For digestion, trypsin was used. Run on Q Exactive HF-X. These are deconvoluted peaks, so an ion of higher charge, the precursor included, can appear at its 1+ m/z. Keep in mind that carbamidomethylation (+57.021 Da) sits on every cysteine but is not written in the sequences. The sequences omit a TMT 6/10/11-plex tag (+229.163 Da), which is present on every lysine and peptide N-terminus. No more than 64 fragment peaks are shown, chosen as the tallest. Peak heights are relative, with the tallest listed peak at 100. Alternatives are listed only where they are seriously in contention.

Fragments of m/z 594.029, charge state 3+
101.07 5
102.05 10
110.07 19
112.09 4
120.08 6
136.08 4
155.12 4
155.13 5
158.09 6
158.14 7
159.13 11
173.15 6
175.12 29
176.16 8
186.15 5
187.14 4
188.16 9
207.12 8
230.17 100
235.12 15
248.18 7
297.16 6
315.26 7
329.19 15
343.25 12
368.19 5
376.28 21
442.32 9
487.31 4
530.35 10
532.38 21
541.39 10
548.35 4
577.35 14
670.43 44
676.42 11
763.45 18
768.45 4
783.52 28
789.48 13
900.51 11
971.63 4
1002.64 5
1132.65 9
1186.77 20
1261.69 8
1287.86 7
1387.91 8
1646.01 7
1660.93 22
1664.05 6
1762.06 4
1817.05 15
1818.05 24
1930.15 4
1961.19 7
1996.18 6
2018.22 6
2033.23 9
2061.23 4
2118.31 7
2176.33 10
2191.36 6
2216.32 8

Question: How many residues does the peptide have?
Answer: Peptide length = 12 residues.

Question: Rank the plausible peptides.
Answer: IVVELPHSVNSK, high

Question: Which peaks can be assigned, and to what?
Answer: 376.28 is y1 | 577.35 is y3 | 676.42 is y4 | 763.45 is y5 | 900.51 is y6 | 343.25 is b1 | 442.32 is b2 | 541.39 is b3 | 670.43 is b4 | 783.52 is b5 | 315.26 is a1 | 102.05 is E immonium | 110.07 is H immonium | 230.17 is cleaved tag

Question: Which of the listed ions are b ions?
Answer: b1, b2, b3, b4 and b5.

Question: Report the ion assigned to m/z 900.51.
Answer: The peak at m/z 900.51 belongs to y6, i.e. the last 6 residues (HSVNSK), charge 1+.